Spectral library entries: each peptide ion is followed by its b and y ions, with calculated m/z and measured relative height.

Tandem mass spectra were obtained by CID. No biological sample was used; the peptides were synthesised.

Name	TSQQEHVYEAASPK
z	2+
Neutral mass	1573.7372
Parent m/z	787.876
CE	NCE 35
244.166 | 18 [y2]
317.146 | 1 [b3]
331.198 | 19 [y3]
383.193 | 2 [y7 2+]
402.235 | 4 [y4]
445.204 | 7 [b4]
473.272 | 34 [y5]
487.222 | 1 [b8 2+]
501.256 | 4 [y9 2+]
551.744 | 1 [b9 2+]
565.777 | 1 [y10 2+]
574.247 | 11 [b5]
587.262 | 3 [b10 2+]
602.314 | 19 [y6]
622.781 | 3 [b11 2+]
629.807 | 9 [y11 2+]
666.297 | 3 [b12 2+]
693.836 | 23 [y12 2+]
711.306 | 29 [b6]
714.823 | 1 [b13 2+]
737.352 | 26 [y13 2+]
765.378 | 100 [y7]
810.374 | 46 [b7]
864.446 | 43 [y8]
973.437 | 18 [b8]
1001.505 | 87 [y9]
1102.480 | 37 [b9]
1130.548 | 42 [y10]
1173.517 | 14 [b10]
1244.554 | 31 [b11]
1258.606 | 24 [y11]
1331.586 | 34 [b12]
1386.665 | 1 [y12]
1428.639 | 1 [b13]
$$$$

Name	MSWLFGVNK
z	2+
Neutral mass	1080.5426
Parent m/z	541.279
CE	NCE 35
209.126 | 1 [y4 2+]
219.080 | 15 [b2]
261.156 | 11 [y2]
282.661 | 1 [y5 2+]
339.203 | 1 [y6 2+]
360.224 | 5 [y3]
405.159 | 23 [b3]
417.246 | 40 [y4]
432.242 | 37 [y7 2+]
475.758 | 3 [y8 2+]
518.243 | 43 [b4]
564.314 | 100 [y5]
665.312 | 15 [b5]
677.398 | 49 [y6]
722.333 | 5 [b6]
821.401 | 15 [b7]
863.477 | 75 [y7]
935.444 | 5 [b8]
950.509 | 34 [y8]
$$$$

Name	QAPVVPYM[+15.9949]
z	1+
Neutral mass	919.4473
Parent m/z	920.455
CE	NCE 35
297.156 | 1 [b3]
329.117 | 5 [y2]
396.224 | 1 [b4]
426.169 | 100 [y3]
495.293 | 27 [b5]
525.238 | 13 [y4]
592.345 | 1 [b6]
624.306 | 1 [y5]
721.359 | 50 [y6]
755.409 | 10 [b7]
792.396 | 1 [y7]
$$$$

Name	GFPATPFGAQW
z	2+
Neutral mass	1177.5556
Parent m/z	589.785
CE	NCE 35
205.097 | 12 [y1]
302.150 | 5 [b3]
333.156 | 8 [y2]
373.187 | 12 [b4]
404.193 | 3 [y3]
461.214 | 9 [y4]
474.235 | 96 [b5]
571.287 | 9 [b6]
608.283 | 2 [y5]
705.336 | 100 [y6]
718.356 | 9 [b7]
775.377 | 9 [b8]
806.383 | 23 [y7]
846.414 | 10 [b9]
877.420 | 3 [y8]
974.473 | 25 [y9]
$$$$

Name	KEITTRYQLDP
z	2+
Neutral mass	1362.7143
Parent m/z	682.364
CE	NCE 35
231.098 | 3 [y2]
258.145 | 1 [b2]
287.166 | 1 [b5 2+]
344.182 | 1 [y3]
365.216 | 1 [b6 2+]
371.229 | 1 [b3]
396.206 | 1 [y6 2+]
446.730 | 1 [y7 2+]
446.748 | 1 [b7 2+]
472.240 | 1 [y4]
472.277 | 1 [b4]
497.254 | 1 [y8 2+]
510.777 | 3 [b8 2+]
553.796 | 3 [y9 2+]
567.319 | 9 [b9 2+]
573.324 | 1 [b5]
618.317 | 2 [y10 2+]
624.833 | 100 [b10 2+]
635.304 | 4 [y5]
729.425 | 3 [b6]
791.405 | 1 [y6]
892.452 | 3 [y7]
892.489 | 3 [b7]
993.500 | 3 [y8]
1020.547 | 3 [b8]
1106.584 | 3 [y9]
1133.631 | 2 [b9]
1235.627 | 3 [y10]
1248.658 | 2 [b10]
$$$$

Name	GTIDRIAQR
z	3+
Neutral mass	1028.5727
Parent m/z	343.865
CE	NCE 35
152.092 | 1 [y2 2+]
159.076 | 9 [b2]
175.119 | 1 [y1]
187.611 | 1 [y3 2+]
244.153 | 1 [y4 2+]
272.148 | 1 [b5 2+]
272.160 | 1 [b3]
303.178 | 2 [y2]
322.204 | 2 [y5 2+]
328.690 | 3 [b6 2+]
364.208 | 2 [b7 2+]
374.215 | 4 [y3]
379.717 | 22 [y6 2+]
387.187 | 1 [b4]
428.238 | 1 [b8 2+]
436.259 | 100 [y7 2+]
486.783 | 1 [y8 2+]
487.299 | 1 [y4]
543.289 | 1 [b5]
643.400 | 1 [y5]
656.373 | 1 [b6]
727.410 | 1 [b7]
$$$$

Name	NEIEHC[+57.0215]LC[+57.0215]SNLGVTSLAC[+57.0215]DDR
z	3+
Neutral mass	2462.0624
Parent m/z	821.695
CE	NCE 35
244.093 | 1 [b2]
283.105 | 1 [y4 2+]
290.146 | 6 [y2]
312.143 | 1 [b5 2+]
318.624 | 2 [y5 2+]
357.177 | 2 [b3]
375.166 | 1 [y6 2+]
392.158 | 2 [b6 2+]
405.173 | 9 [y3]
469.206 | 7 [y8 2+]
486.219 | 6 [b4]
547.251 | 10 [y10 2+]
565.203 | 47 [y4]
572.232 | 3 [b9 2+]
603.793 | 3 [y11 2+]
623.278 | 3 [b5]
629.253 | 10 [b10 2+]
636.241 | 100 [y5]
660.814 | 2 [y12 2+]
685.795 | 62 [b11 2+]
704.330 | 8 [y13 2+]
714.306 | 38 [b12 2+]
749.325 | 43 [y6]
763.840 | 91 [b13 2+]
783.309 | 6 [b6]
784.346 | 9 [y14 2+]
814.364 | 7 [b14 2+]
836.357 | 40 [y7]
840.888 | 4 [y15 2+]
857.880 | 16 [b15 2+]
896.393 | 24 [b7]
914.422 | 42 [b16 2+]
937.404 | 81 [y8]
949.940 | 65 [b17 2+]
989.432 | 2 [y17 2+]
1029.956 | 19 [b18 2+]
1036.473 | 14 [y9]
1056.424 | 4 [b8]
1087.469 | 12 [b19 2+]
1093.494 | 46 [y10]
1110.496 | 5 [y19 2+]
1143.456 | 3 [b9]
1144.983 | 7 [b20 2+]
1206.578 | 2 [y11]
1257.499 | 2 [b10]
1320.621 | 1 [y12]
1370.583 | 4 [b11]
1407.653 | 1 [y13]
1427.604 | 2 [b12]
1526.673 | 3 [b13]
1627.720 | 1 [b14]
$$$$